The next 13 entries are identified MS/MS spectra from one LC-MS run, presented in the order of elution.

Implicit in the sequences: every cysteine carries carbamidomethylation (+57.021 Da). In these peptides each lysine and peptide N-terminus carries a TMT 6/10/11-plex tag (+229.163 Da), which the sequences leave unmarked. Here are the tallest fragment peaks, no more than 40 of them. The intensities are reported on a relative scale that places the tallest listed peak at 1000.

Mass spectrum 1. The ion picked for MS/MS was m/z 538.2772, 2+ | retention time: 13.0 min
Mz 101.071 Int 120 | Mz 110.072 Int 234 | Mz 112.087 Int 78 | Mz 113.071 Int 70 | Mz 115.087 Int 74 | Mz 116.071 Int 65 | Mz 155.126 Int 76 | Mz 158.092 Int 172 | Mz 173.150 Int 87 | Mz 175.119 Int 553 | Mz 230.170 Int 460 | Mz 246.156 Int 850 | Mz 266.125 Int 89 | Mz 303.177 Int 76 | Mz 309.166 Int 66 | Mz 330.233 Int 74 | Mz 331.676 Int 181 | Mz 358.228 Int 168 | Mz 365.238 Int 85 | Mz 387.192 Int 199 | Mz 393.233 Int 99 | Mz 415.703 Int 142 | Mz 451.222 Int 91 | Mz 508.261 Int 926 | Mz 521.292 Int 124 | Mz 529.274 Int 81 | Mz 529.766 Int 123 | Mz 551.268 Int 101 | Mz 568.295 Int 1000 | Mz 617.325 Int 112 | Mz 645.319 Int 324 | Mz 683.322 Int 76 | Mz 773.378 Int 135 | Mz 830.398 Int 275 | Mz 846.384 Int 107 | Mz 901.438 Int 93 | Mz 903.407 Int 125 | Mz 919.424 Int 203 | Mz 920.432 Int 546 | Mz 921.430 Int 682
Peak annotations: y_1 (175.119), y_2 (246.156), b_1 (358.228), b_2 (521.292), b_5 (830.398), b_5²⁺ (415.703), b_6 (901.438), b_6²⁺ (451.222), y_1-NH3 (158.092), a_1 (330.233), p-H2O²⁺ (529.274), p-NH3²⁺ (529.766), Imm-Q (101.071), Imm-H (110.072), Imm-R-NH3 (112.087), intact tag (230.170)
Shortlist:
* QYHGDAR, probability 95%
Mass error: -1.0 ppm | Cleavages seen: 4 of 6 | Source protein: Decapping and exoribonuclease protein (Dxo, Q6MG77)

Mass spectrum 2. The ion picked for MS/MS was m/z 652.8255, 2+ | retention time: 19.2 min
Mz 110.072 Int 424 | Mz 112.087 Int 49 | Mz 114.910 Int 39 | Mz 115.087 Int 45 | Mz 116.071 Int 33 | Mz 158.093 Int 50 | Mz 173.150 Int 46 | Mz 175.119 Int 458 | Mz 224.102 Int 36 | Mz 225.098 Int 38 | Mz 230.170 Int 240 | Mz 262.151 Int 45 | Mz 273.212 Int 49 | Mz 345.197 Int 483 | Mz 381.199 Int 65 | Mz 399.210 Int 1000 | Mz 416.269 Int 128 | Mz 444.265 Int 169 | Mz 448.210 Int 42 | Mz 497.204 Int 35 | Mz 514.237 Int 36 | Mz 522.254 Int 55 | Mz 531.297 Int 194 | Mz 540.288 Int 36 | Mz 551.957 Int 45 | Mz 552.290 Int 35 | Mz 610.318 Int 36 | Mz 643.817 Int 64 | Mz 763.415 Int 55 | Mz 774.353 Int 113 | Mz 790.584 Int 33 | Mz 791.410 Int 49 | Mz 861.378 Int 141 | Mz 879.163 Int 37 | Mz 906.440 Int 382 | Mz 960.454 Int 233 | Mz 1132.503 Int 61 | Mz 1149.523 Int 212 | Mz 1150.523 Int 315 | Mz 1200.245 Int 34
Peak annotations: y_1 (175.119), y_2 (262.151), y_3 (399.210), y_4 (514.237), y_6 (774.353), y_7 (861.378), y_8 (960.454), b_1 (345.197), b_2 (444.265), b_3 (531.297), b_5 (791.410), b_6 (906.440), b_7²⁺ (522.254), y_1-NH3 (158.093), y_3-H2O (381.199), a_2 (416.269), a_5 (763.415), p-H2O²⁺ (643.817), int. HS (225.098), Imm-H (110.072), Imm-R-NH3 (112.087), intact tag (230.170)
Shortlist:
* DVSPYDHSR, probability 99%
Mass error: +0.4 ppm | Cleavages seen: 7 of 8 | Source protein: Tyrosine-protein phosphatase non-receptor type 2 (Ptpn2, P35233)

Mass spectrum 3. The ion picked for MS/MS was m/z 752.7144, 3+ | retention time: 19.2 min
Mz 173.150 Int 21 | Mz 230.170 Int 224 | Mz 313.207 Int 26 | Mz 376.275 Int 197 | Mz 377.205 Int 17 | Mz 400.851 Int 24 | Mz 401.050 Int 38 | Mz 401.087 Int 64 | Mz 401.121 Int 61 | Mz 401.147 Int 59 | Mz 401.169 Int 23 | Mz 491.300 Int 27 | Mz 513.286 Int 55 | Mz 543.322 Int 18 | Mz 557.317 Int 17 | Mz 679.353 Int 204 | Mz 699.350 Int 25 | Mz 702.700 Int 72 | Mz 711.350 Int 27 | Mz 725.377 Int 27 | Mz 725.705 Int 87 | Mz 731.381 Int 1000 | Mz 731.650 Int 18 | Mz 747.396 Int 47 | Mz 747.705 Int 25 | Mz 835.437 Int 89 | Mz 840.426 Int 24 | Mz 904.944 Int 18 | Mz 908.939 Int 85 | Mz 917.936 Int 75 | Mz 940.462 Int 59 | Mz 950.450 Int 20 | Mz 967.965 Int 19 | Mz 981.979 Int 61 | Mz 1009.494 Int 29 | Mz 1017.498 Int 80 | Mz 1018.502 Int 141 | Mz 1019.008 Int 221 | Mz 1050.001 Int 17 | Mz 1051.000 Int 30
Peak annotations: y_1 (376.275), y_2 (491.300), y_5 (835.437), y_6 (950.450), y_9²⁺ (747.396), y_11²⁺ (840.426), y_12²⁺ (904.944), y_13²⁺ (940.462), b_1 (377.205), b_9²⁺ (711.350), b_3-CH4SO (513.286), b_5-CH4SO (699.350), p-CH4SO³⁺ (731.381), intact tag (230.170)
Shortlist:
* M[Oxidation]AEGEGKEDQSEDK, probability 99%
Mass error: +0.8 ppm | Cleavages seen: 8 of 13 | Source protein: Transforming growth factor beta-1-induced transcript 1 protein (Tgfb1i1, Q99PD6)

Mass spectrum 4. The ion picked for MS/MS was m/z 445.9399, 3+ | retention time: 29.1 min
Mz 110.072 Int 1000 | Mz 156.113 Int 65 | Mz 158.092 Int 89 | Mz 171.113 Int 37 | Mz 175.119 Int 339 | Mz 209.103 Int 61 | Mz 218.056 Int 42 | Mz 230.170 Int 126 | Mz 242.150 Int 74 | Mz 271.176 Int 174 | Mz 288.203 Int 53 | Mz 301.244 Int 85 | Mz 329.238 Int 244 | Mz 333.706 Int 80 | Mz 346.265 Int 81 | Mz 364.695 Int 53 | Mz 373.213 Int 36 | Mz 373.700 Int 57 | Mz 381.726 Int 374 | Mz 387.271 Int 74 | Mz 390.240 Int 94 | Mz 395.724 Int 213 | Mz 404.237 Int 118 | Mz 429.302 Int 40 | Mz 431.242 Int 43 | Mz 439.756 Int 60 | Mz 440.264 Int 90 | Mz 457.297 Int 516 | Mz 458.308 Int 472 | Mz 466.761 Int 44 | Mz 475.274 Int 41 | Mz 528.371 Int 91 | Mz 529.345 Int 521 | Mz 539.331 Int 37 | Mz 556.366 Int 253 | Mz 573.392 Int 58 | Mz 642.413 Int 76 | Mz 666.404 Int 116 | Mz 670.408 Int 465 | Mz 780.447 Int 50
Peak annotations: y_1 (175.119), y_2 (288.203), y_3 (387.271), y_4 (458.308), y_5 (529.345), y_6 (666.404), y_6²⁺ (333.706), y_7 (780.447), y_8²⁺ (440.264), b_1 (329.238), b_2 (457.297), b_3 (556.366), b_4 (670.408), b_5²⁺ (404.237), b_6²⁺ (439.756), b_7²⁺ (475.274), y_1-NH3 (158.092), y_2-NH3 (271.176), b_5-NH3²⁺ (395.724), b_6-NH3²⁺ (431.242), b_7-NH3²⁺ (466.761), a_1 (301.244), a_2 (429.302), a_3 (528.371), a_4 (642.413), int. AV (171.113), int. HA (209.103), int. AAV (242.150), Imm-H (110.072), intact tag (230.170)
Shortlist:
* VQVNHAAVLR, probability 99%
Mass error: -0.5 ppm | Cleavages seen: 9 of 9 | Source protein: deoxyribose-phosphate aldolase (Dera, F1M1H0)

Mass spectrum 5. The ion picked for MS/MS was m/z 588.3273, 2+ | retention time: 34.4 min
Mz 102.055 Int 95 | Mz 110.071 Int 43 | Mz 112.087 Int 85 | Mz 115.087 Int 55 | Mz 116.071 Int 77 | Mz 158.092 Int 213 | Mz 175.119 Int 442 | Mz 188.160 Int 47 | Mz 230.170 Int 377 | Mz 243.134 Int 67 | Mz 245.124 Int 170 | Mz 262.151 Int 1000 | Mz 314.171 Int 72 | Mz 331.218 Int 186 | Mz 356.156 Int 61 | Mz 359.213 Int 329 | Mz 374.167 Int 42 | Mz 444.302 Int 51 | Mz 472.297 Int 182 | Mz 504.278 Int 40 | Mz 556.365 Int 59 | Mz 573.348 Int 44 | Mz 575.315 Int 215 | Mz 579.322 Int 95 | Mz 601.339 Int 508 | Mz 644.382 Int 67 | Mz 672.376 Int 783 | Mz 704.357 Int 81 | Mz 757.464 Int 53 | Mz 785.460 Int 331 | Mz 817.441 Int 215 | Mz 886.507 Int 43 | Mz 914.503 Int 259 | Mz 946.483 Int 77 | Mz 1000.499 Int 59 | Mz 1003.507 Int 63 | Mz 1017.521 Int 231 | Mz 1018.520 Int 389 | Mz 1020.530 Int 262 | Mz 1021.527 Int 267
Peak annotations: y_1 (175.119), y_2 (262.151), y_4 (504.278), y_5 (575.315), y_6 (704.357), y_7 (817.441), b_1 (359.213), b_2 (472.297), b_3 (601.339), b_4 (672.376), b_5 (785.460), b_6 (914.503), y_1-NH3 (158.092), y_2-NH3 (245.124), y_3-NH3 (374.167), a_1 (331.218), a_2 (444.302), a_3 (573.348), a_4 (644.382), a_5 (757.464), a_6 (886.507), p-H2O²⁺ (579.322), int. LE (243.134), int. LEA (314.171), Imm-E (102.055), Imm-R-NH3 (112.087), intact tag (230.170)
Shortlist:
* ELEAIESR, probability 99%
Mass error: +0.3 ppm | Cleavages seen: 7 of 7 | Source protein: Filamin A interacting protein 1-like (Filip1l, D4A900)

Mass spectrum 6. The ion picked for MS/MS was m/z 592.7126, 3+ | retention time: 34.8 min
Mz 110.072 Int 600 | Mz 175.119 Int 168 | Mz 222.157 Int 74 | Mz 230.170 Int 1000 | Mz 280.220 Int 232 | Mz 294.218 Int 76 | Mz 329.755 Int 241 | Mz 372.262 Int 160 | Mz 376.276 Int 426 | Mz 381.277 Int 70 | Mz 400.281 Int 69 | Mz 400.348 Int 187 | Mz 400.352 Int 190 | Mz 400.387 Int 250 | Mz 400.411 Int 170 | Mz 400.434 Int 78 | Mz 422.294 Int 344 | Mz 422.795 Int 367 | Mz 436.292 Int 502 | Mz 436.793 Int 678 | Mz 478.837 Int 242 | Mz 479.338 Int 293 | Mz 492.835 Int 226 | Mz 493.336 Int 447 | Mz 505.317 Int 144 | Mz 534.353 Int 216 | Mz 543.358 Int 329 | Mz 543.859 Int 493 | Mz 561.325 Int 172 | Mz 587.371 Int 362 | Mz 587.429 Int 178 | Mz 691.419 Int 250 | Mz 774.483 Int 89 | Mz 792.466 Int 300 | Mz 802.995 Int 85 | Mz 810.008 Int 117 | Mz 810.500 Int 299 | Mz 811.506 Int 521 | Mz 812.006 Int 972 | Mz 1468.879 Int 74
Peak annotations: y_1 (376.276), y_2 (505.317), y_4 (691.419), y_5 (792.466), b_1 (587.429), b_1²⁺ (294.218), b_3²⁺ (372.262), b_4²⁺ (436.292), b_5²⁺ (492.835), b_6²⁺ (543.358), b_6-H2O²⁺ (534.353), intact tag (230.170)
Shortlist:
* KVGQITVSEK, probability 99%
Mass error: +1.9 ppm | Cleavages seen: 7 of 9 | Source protein: Unconventional myosin-IXb (Myo9b, Q63358)

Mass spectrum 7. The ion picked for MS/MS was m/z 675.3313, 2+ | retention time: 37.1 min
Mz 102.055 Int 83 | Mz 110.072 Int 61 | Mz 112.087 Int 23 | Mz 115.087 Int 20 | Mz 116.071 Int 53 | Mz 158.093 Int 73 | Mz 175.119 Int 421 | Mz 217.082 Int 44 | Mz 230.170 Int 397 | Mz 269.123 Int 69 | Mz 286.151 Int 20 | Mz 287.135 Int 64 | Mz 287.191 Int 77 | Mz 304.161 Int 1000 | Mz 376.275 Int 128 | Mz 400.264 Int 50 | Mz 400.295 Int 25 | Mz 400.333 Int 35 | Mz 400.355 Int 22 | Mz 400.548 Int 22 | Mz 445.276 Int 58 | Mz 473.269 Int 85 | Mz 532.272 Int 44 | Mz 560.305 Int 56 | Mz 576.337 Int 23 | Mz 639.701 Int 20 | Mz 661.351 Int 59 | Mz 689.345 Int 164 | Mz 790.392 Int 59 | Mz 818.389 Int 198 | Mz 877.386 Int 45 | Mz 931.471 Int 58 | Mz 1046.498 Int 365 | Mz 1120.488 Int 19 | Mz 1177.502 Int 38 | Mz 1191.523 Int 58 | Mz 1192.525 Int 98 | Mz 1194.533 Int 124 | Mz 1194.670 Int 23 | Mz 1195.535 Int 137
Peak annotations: y_1 (175.119), y_2 (304.161), y_4 (532.272), y_7 (877.386), b_1 (287.191), b_2 (473.269), b_3 (560.305), b_4 (689.345), b_5 (818.389), b_6 (931.471), b_7 (1046.498), y_1-NH3 (158.093), y_2-H2O (286.151), y_2-NH3 (287.135), a_2 (445.276), a_4 (661.351), a_5 (790.392), int. SE (217.082), Imm-E (102.055), Imm-R-NH3 (112.087), intact tag (230.170)
Shortlist:
* GWSEELDER, probability 99%
Mass error: +1.4 ppm | Cleavages seen: 8 of 8 | Source protein: Rho GTPase-activating protein 12 (Arhgap12, A0A8I6AN18)

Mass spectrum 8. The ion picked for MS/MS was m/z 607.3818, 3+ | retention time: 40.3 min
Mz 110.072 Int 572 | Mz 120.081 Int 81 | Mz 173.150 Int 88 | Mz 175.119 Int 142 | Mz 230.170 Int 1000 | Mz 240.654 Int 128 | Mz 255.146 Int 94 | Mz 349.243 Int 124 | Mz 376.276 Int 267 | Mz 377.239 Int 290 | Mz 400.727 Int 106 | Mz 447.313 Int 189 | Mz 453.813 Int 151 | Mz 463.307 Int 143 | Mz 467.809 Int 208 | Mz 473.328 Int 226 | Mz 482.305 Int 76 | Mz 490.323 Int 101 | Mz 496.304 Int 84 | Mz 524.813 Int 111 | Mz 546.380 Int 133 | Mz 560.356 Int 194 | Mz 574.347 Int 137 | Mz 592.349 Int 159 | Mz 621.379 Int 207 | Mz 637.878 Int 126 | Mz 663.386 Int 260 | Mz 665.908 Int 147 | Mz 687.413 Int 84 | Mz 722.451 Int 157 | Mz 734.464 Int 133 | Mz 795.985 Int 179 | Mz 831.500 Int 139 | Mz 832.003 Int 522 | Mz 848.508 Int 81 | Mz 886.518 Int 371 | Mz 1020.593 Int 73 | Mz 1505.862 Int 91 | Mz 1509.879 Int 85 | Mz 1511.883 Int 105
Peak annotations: y_1 (376.276), y_2 (447.313), y_3 (546.380), y_6 (886.518), y_8²⁺ (665.908), y_9²⁺ (722.451), b_1 (377.239), b_2 (490.323), b_4²⁺ (467.809), b_7²⁺ (637.878), b_8²⁺ (687.413), a_1 (349.243), Imm-F (120.081), intact tag (230.170)
Shortlist:
* FISKPNEVAK, probability 99%
Mass error: +3.3 ppm | Cleavages seen: 6 of 9

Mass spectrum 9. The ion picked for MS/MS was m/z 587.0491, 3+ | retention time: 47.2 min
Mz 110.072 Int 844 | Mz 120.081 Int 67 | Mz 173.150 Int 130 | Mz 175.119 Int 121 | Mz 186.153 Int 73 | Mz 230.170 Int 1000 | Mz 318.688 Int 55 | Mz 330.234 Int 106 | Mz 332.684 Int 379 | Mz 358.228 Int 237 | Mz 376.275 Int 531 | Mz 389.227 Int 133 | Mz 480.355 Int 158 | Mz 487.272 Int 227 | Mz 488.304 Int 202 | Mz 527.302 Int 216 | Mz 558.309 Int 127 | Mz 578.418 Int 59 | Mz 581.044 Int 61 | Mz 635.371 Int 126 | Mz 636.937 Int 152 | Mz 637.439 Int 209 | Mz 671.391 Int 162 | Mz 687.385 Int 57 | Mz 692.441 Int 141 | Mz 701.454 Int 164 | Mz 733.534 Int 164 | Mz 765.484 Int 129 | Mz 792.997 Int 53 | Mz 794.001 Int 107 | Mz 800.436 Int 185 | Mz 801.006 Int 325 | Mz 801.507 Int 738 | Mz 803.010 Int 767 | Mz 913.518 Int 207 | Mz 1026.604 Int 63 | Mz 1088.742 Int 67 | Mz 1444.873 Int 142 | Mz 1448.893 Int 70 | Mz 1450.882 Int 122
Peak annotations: y_1 (376.275), y_2 (733.534), y_4²⁺ (480.355), y_5 (1088.742), y_7²⁺ (636.937), y_8²⁺ (701.454), b_1 (358.228), b_2 (487.272), b_3 (558.309), b_4 (671.391), b_5 (800.436), b_6 (913.518), b_7 (1026.604), b_8²⁺ (692.441), a_1 (330.234), p-H2O³⁺ (581.044), intact tag (230.170), y_7²⁺ 13C (637.439)
Shortlist:
* QEALELIKK, probability 99%
Mass error: +1.8 ppm | Cleavages seen: 8 of 8 | Source protein: Complement C3 (C3, P01026)

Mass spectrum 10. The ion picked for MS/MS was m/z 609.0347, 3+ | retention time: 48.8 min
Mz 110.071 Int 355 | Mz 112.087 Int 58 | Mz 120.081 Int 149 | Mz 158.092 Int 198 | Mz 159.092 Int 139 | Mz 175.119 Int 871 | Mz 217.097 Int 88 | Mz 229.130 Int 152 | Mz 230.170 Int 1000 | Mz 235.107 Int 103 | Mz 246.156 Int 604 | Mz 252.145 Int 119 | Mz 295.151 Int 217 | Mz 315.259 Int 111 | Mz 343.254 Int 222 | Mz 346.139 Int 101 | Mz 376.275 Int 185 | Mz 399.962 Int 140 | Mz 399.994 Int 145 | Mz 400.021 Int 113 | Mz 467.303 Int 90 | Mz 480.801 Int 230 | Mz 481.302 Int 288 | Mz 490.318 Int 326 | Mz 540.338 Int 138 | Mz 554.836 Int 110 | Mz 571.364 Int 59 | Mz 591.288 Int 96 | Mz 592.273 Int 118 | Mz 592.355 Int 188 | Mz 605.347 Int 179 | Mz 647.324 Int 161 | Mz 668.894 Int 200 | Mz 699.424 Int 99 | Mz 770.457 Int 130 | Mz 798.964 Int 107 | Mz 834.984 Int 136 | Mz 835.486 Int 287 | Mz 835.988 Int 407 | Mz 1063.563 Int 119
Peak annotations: y_1 (376.275), y_2 (490.318), y_3 (605.347), b_1 (343.254), b_4²⁺ (480.801), a_1 (315.259), Imm-F (120.081), intact tag (230.170)
Shortlist:
* IKMEFIDNK, probability 99%
Mass error: +1.9 ppm | Cleavages seen: 5 of 8 | Source protein: Serum response factor (Srf, A6JIQ4)

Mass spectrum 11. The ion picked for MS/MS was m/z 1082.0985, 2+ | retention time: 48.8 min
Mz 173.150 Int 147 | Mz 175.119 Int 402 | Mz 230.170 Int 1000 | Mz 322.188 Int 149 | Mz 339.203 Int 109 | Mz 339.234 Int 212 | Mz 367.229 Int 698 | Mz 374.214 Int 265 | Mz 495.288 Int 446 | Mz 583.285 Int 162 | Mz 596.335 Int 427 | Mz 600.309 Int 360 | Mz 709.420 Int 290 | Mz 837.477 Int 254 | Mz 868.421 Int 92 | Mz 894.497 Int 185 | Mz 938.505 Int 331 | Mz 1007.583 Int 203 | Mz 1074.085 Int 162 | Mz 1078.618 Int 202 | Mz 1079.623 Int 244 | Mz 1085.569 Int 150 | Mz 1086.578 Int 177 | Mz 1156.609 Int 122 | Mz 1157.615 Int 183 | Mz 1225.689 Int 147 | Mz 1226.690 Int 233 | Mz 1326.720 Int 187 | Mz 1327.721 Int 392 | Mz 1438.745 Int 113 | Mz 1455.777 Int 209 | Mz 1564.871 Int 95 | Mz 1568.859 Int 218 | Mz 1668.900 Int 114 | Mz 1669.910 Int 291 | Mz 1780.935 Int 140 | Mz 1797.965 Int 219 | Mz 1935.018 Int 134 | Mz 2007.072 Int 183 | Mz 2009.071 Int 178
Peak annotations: y_1 (175.119), y_3 (374.214), y_5 (600.309), y_8 (938.505), y_9 (1085.569), y_10 (1156.609), y_12 (1326.720), y_15 (1668.900), b_1 (367.229), b_2 (495.288), b_3 (596.335), b_4 (709.420), b_5 (837.477), b_6 (894.497), b_7 (1007.583), b_8 (1078.618), b_9 (1225.689), y_5-NH3 (583.285), a_1 (339.234), int. PLQ (339.203), intact tag (230.170), b_8 13C (1079.623), y_9 13C (1086.578)
Shortlist:
* HQTLQGLAFPLQPEAQR, probability 99%
Mass error: +1.2 ppm | Cleavages seen: 12 of 16

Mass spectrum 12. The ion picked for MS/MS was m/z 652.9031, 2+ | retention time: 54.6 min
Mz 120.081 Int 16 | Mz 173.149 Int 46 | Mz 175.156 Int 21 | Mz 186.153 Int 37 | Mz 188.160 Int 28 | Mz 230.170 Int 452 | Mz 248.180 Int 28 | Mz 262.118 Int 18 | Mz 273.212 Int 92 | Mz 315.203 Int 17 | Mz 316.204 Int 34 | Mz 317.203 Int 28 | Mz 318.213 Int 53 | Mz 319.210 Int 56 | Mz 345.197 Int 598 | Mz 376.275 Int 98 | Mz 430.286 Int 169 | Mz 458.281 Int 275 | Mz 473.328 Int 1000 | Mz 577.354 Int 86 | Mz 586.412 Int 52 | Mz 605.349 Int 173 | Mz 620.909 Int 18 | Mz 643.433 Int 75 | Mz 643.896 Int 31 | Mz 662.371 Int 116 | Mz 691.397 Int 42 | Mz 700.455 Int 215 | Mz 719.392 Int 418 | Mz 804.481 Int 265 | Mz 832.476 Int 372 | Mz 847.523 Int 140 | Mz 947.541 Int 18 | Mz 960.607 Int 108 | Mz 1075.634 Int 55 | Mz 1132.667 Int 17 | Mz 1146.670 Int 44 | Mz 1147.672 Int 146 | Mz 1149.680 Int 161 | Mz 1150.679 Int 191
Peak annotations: y_1 (376.275), y_2 (473.328), y_3 (586.412), y_4 (643.433), y_5 (700.455), y_6 (847.523), y_7 (960.607), b_1 (345.197), b_2 (458.281), b_3 (605.349), b_4 (662.371), b_5 (719.392), b_6 (832.476), a_1 (317.203), a_2 (430.286), a_3 (577.354), a_5 (691.397), a_6 (804.481), p-H2O²⁺ (643.896), int. FGG (262.118), Imm-F (120.081), intact tag (230.170)
Shortlist:
* DLFGGLPK, probability 99%
Mass error: +0.8 ppm | Cleavages seen: 7 of 7

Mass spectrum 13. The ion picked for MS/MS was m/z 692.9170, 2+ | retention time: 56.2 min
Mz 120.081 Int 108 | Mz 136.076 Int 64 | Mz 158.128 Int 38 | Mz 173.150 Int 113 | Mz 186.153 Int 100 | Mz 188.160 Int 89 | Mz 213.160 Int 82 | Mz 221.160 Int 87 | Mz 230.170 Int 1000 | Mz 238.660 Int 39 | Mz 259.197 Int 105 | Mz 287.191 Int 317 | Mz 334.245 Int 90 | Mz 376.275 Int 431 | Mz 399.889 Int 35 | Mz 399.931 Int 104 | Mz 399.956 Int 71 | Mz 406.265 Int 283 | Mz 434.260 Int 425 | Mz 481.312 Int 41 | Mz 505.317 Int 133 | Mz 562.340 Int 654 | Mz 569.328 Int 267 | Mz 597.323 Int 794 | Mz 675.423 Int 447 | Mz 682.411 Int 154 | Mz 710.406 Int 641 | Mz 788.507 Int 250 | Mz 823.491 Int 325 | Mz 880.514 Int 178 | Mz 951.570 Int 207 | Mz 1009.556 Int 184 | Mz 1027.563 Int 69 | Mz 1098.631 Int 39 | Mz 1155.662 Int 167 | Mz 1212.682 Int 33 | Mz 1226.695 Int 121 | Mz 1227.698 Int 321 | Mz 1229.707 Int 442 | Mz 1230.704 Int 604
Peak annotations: y_1 (376.275), y_2 (505.317), y_3 (562.340), y_4 (675.423), y_5 (788.507), y_6 (951.570), y_7 (1098.631), b_1 (287.191), b_2 (434.260), b_3 (597.323), b_4 (710.406), b_5 (823.491), b_6 (880.514), b_7 (1009.556), a_1 (259.197), a_2 (406.265), a_3 (569.328), a_4 (682.411), Imm-F (120.081), Imm-Y (136.076), intact tag (230.170)
Shortlist:
* GFYLLGEK, probability 99%
Mass error: +1.9 ppm | Cleavages seen: 7 of 7 | Source protein: Complement component receptor 1-like protein (Cr2, D3Z9F7)

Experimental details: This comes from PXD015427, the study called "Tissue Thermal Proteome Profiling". Taxon: Rattus norvegicus. Protein digestion was performed with trypsin. MS/MS on Q Exactive, fragmentation by HCD.